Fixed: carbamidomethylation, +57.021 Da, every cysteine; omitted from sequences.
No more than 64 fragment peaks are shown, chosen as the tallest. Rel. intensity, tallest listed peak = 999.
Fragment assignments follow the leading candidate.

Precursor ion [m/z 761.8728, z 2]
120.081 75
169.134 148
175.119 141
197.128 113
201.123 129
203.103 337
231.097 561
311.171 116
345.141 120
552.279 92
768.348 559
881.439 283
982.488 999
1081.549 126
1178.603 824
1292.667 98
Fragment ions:
120.081,imm F
169.134,int PV-CO
175.119,y1
197.128,int PV
201.123,int VT
203.103,a2
231.097,b2
311.171,int NPV
345.141,b3
552.279,y4
768.348,y6
881.439,y7
982.488,y8
1081.549,y9
1178.603,y10
1292.667,y11
Proposed peptide: TENPVTLSETFER 99%
Calculated mass: 1521.7311 Da; Mass error: -0.0 ppm; Explained intensity: 100%; Cleavages seen: 8 of 12; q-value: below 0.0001; Protein match: Magnesium transport protein CorA (corA, A0AAJ5VAY1); Protein positions: 15-27; Stretches of unproven order: T1-E2, S8-E9, T10-E12

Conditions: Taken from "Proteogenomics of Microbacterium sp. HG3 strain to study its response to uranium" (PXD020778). Species: Microbacterium sp. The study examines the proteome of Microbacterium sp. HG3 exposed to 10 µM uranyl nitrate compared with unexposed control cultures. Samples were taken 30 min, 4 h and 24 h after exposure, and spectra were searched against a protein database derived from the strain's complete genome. Sample details: strain: HG3. For digestion, trypsin was used. Measurements were performed with Q Exactive HF as the instrument.